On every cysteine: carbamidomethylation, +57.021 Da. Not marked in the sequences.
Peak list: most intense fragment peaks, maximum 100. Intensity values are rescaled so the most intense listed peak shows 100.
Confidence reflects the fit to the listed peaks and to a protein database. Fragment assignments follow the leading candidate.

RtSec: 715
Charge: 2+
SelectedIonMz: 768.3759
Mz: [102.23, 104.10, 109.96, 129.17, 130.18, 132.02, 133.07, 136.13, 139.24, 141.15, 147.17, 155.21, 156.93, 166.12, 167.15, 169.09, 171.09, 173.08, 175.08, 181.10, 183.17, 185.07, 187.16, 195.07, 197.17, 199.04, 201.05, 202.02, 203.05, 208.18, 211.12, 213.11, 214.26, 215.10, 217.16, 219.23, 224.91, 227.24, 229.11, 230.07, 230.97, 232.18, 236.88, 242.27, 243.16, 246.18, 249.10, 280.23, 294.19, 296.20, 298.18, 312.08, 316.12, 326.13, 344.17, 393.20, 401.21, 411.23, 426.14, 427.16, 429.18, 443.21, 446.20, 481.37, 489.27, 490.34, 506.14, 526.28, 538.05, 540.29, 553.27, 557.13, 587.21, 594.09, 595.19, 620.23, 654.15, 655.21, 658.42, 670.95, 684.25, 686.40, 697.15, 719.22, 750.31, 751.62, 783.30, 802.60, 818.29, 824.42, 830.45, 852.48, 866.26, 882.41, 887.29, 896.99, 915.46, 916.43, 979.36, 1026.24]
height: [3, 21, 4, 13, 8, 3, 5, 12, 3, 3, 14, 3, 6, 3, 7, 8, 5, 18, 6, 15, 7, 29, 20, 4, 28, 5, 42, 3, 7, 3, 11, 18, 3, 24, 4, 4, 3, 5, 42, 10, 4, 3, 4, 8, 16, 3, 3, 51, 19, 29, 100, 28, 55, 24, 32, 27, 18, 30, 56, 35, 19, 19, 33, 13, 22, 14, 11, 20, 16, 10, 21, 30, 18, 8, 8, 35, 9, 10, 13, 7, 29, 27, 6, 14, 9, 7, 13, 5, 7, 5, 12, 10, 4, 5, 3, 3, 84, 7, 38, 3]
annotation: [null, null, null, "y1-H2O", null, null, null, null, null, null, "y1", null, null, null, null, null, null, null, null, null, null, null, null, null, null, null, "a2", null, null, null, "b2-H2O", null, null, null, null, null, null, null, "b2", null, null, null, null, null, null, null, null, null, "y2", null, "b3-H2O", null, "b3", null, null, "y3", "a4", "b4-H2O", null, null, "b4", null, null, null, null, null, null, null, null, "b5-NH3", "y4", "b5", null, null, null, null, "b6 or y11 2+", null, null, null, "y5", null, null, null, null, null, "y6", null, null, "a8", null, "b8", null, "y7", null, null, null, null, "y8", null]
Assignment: MPSLQPVVMCVM(ox)K
Probability correct: 0.99
Modified residues: oxidation on M12
Chemical formula: C65H114N16O18S4
Calculated mass: 1534.7380 Da
Precursor mass error: -0.5 ppm
Measured neutral mass: 1534.737 Da

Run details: Spectral libraries for DIA and PRM assays of viral proteins were also generated. The proteins were cleaved with trypsin. MS/MS acquired on Orbitrap Fusion Lumos. Fragment masses are of low resolution, good to about 0.5 m/z.